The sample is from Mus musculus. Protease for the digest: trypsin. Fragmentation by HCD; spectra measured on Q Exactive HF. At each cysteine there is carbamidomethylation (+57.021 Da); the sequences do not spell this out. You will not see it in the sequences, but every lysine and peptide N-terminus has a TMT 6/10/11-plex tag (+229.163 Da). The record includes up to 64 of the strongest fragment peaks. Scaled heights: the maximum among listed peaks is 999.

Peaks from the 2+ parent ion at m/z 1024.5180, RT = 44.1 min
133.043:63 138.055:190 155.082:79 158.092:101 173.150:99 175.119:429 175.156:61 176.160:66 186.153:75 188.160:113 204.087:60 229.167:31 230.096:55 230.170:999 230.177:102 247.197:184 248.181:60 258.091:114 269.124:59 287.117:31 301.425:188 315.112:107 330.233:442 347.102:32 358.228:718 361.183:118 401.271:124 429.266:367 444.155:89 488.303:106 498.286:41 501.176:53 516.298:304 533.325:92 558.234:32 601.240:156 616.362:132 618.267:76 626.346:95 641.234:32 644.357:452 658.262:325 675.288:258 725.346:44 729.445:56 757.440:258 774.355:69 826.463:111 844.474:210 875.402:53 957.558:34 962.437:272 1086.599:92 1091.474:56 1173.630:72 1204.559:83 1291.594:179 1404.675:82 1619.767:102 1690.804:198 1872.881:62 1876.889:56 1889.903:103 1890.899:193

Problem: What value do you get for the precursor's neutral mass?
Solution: Take the m/z, subtract 1.00728, multiply what remains by 2, and you get 2047.021 Da.

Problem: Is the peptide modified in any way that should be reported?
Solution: No, nothing to report.

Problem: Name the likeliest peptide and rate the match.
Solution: QASQLSLESTVGPCGER
Est. probability: 0.99
Alternative assignments: -

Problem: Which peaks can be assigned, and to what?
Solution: 175.119 = y1 | 361.183 = y3 | 618.267 = y5 | 675.288 = y6 | 774.355 = y7 | 875.402 = y8 | 962.437 = y9 | 1091.474 = y10 | 1204.559 = y11 | 1291.594 = y12 | 1404.675 = y13 | 1619.767 = y15 | 1690.804 = y16 | 358.228 = b1 | 429.266 = b2 | 516.298 = b3 | 644.357 = b4 | 757.440 = b5 | 844.474 = b6 | 957.558 = b7 | 1086.599 = b8 | 1173.630 = b9 | 158.092 = y1-NH3 | 601.240 = y5-NH3 | 658.262 = y6-NH3 | 498.286 = b3-H2O | 626.346 = b4-H2O | 826.463 = b6-H2O | 330.233 = a1 | 401.271 = a2 | 488.303 = a3 | 616.362 = a4 | 729.445 = a5 | 155.082 = int(GP) | 230.096 = int(PC-CO) | 258.091 = int(PC) | 315.112 = int(GPC) | 347.102 = int(CGE) | 444.155 = int(PCGE) | 133.043 = immonium C(cam) | 230.170 = intact tag

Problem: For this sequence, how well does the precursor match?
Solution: By calculation the m/z is 1024.5176, which means an error of +0.4 ppm.

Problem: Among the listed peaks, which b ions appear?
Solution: b1, b2, b3, b4, b5, b6, b7, b8 and b9.